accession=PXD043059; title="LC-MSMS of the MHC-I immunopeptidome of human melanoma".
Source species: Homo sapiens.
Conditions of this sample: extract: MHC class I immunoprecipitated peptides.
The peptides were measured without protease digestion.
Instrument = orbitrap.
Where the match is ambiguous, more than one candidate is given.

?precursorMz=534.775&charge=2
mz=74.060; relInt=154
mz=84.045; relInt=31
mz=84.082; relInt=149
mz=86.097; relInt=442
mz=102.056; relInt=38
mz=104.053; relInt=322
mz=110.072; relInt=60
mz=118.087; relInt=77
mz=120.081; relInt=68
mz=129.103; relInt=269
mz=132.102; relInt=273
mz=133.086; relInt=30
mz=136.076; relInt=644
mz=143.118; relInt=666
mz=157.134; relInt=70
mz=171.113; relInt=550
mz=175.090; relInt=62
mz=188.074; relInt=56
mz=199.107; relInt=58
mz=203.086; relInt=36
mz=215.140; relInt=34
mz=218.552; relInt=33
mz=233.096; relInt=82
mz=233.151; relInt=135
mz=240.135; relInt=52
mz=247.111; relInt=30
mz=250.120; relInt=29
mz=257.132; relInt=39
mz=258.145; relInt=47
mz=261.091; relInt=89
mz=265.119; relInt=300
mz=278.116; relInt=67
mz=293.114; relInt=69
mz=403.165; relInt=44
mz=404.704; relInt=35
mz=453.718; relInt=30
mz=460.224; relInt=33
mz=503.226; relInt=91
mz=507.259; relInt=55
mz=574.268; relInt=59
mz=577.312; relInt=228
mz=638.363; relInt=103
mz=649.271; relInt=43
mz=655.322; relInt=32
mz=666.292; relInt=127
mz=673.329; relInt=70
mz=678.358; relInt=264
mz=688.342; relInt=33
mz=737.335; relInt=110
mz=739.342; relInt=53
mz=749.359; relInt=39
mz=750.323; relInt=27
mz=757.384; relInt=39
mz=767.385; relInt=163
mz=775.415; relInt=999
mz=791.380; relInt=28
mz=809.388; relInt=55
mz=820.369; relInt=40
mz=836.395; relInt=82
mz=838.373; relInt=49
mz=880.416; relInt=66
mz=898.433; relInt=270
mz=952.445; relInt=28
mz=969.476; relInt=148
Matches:
- VAMEKNYTL [almost certain]
Formula: C47H77N11O15S
Theoretical neutral mass: 1067.5321 Da
Cleavages seen: 7 of 8
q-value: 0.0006
From protein: F-actin-uncapping protein LRRC16A (CARMIL1, Q5VZK9)
Protein positions: 621-629
Species: Homo sapiens
Order taken from the database: K5-N6
Ions assigned:
mz=74.060; relInt=154; assignment=immonium T
mz=84.045; relInt=31; assignment=immonium E-H2O
mz=84.082; relInt=149; assignment=immonium K-NH3
mz=86.097; relInt=442; assignment=immonium L/I
mz=102.056; relInt=38; assignment=immonium E
mz=104.053; relInt=322; assignment=immonium M
mz=110.072; relInt=60; assignment=?
mz=118.087; relInt=77; assignment=?
mz=120.081; relInt=68; assignment=?
mz=129.103; relInt=269; assignment=?
mz=132.102; relInt=273; assignment=y1+
mz=133.086; relInt=30; assignment=?
mz=136.076; relInt=644; assignment=immonium Y
mz=143.118; relInt=666; assignment=a2+
mz=157.134; relInt=70; assignment=?
mz=171.113; relInt=550; assignment=b2+
mz=175.090; relInt=62; assignment=internal AM-CO
mz=188.074; relInt=56; assignment=?
mz=199.107; relInt=58; assignment=?
mz=203.086; relInt=36; assignment=internal AM
mz=215.140; relInt=34; assignment=y2-H2O+
mz=218.552; relInt=33; assignment=?
mz=233.096; relInt=82; assignment=internal ME-CO
mz=233.151; relInt=135; assignment=y2+
mz=240.135; relInt=52; assignment=internal EK-H2O
mz=247.111; relInt=30; assignment=?
mz=250.120; relInt=29; assignment=internal NY-CO
mz=257.132; relInt=39; assignment=?
mz=258.145; relInt=47; assignment=internal EK
mz=261.091; relInt=89; assignment=internal ME
mz=265.119; relInt=300; assignment=internal YT
mz=278.116; relInt=67; assignment=internal NY
mz=293.114; relInt=69; assignment=?
mz=403.165; relInt=44; assignment=?
mz=404.704; relInt=35; assignment=?
mz=453.718; relInt=30; assignment=?
mz=460.224; relInt=33; assignment=b8-H2O++
mz=503.226; relInt=91; assignment=internal MEKN
mz=507.259; relInt=55; assignment=internal KNYT
mz=574.268; relInt=59; assignment=?
mz=577.312; relInt=228; assignment=?
mz=638.363; relInt=103; assignment=y5+
mz=649.271; relInt=43; assignment=?
mz=655.322; relInt=32; assignment=b6-H2O+
mz=666.292; relInt=127; assignment=?
mz=673.329; relInt=70; assignment=b6+
mz=678.358; relInt=264; assignment=?
mz=688.342; relInt=33; assignment=?
mz=737.335; relInt=110; assignment=?
mz=739.342; relInt=53; assignment=?
mz=749.359; relInt=39; assignment=?
mz=750.323; relInt=27; assignment=?
mz=757.384; relInt=39; assignment=?
mz=767.385; relInt=163; assignment=y6+
mz=775.415; relInt=999; assignment=?
mz=791.380; relInt=28; assignment=?
mz=809.388; relInt=55; assignment=?
mz=820.369; relInt=40; assignment=?
mz=836.395; relInt=82; assignment=b7+
mz=838.373; relInt=49; assignment=?
mz=880.416; relInt=66; assignment=y7-H2O+
mz=898.433; relInt=270; assignment=y7+
mz=952.445; relInt=28; assignment=y8-NH3+
mz=969.476; relInt=148; assignment=y8+